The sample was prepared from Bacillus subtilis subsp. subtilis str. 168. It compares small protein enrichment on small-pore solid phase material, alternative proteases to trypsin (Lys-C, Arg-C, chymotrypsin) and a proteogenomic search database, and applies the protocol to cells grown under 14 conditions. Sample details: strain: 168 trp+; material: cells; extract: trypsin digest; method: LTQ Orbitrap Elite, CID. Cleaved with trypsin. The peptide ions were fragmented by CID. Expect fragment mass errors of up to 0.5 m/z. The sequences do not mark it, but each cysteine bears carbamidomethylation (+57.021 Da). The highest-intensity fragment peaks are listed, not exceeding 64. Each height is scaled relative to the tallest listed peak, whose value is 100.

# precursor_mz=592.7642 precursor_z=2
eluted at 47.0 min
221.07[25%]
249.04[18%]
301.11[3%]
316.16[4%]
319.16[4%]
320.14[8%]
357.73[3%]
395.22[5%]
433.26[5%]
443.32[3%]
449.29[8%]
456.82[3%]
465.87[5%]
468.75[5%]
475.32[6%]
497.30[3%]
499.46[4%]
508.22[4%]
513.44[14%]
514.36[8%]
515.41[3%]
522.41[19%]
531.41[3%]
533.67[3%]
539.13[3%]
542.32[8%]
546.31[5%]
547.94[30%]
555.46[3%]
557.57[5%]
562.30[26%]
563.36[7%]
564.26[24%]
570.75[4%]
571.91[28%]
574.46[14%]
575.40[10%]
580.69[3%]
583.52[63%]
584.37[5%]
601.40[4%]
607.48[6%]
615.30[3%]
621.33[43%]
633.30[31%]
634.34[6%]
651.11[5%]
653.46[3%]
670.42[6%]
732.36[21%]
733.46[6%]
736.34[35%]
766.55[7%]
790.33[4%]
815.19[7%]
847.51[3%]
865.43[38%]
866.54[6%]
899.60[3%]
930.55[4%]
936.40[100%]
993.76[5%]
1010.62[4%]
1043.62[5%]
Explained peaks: 395.22: y3 +GYR; 621.33: y5 +PE; 736.34: y6 +D; 865.43: y7 +E; 936.40: y8 +A; 468.75: y8++; 249.04: b2 +TF; 320.14: b3 +A; 449.29: b4 +E; 564.26: b5 +D; 790.33: b7 +PE; 546.31: b5-H2O; 221.07: a2; 633.30: a6; 583.52: precursor-H2O++; 866.54: y7 isotope
Proposed peptide: TFAEDPEGYR 0.99
Elemental formula: C52H73N13O19 | Monoisotopic mass: 1183.5146 Da | Cleavages seen: 5 of 9 | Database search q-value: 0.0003 | Protein's organism: Bacillus subtilis | Measured neutral mass: 1183.514 Da